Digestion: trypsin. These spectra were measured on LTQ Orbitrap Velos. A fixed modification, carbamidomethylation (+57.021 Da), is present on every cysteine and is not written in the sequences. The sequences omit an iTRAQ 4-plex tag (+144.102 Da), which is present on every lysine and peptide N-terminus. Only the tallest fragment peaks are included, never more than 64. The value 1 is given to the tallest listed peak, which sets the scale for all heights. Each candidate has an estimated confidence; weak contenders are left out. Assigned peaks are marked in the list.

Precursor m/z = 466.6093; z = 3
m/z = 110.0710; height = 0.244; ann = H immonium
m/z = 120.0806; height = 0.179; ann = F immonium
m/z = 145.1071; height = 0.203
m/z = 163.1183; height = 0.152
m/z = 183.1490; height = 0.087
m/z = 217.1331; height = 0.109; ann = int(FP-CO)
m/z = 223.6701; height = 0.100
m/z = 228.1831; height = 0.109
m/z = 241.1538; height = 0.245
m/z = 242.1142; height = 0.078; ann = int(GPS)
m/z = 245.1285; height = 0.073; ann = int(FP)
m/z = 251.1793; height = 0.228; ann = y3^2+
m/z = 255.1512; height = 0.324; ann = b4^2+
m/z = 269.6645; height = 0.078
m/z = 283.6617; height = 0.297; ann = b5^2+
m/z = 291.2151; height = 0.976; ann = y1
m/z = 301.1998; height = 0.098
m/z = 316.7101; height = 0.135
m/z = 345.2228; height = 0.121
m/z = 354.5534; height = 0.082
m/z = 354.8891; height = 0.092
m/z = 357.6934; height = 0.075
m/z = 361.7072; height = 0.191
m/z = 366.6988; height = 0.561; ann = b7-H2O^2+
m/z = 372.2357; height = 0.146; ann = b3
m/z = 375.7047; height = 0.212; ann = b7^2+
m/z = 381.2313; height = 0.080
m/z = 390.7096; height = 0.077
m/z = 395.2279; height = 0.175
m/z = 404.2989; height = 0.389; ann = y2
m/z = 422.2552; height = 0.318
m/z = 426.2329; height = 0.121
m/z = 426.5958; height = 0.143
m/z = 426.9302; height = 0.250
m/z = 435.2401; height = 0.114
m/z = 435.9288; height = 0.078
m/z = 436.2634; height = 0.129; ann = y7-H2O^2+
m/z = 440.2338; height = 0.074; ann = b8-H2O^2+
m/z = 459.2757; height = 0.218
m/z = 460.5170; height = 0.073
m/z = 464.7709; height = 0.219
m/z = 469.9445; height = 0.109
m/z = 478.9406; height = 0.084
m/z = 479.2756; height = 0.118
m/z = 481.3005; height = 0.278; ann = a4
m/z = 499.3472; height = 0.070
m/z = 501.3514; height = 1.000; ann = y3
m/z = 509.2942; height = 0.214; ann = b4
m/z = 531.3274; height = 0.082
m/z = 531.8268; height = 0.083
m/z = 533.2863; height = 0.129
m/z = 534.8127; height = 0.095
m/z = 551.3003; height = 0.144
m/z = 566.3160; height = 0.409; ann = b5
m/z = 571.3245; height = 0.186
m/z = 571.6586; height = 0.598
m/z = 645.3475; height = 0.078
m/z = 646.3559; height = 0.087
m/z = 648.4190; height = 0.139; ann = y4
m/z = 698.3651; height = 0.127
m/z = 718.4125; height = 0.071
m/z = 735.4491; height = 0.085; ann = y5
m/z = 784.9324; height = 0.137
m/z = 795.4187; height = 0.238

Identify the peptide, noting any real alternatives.
LGGHGPSFPLK
Confidence: confident, 99%

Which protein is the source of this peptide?
X-ray repair cross-complementing protein 5 (XRCC5, P13010), residues 185 to 195.

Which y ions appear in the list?
y1, y2, y3, y4 and y5.